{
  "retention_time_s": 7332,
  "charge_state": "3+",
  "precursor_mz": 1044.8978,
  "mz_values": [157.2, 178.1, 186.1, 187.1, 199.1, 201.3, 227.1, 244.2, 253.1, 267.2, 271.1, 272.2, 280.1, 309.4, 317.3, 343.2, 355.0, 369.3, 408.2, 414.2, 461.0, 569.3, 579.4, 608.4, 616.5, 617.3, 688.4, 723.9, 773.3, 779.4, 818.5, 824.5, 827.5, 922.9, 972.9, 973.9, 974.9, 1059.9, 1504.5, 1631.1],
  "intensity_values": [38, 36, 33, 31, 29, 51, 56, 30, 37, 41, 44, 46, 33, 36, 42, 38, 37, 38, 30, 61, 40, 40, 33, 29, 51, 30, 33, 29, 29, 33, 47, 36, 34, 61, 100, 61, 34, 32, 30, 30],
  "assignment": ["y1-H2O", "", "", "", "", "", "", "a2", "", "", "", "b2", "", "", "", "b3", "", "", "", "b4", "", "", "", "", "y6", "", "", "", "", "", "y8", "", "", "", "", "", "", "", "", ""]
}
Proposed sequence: (cam)-TLAAAAPDQNIFFSPLSISLSLAMLSLGAR [0.40]

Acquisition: Peptides were generated by digestion with trypsin. Fragmentation: HCD. Fragment m/z values are accurate only to about 0.5.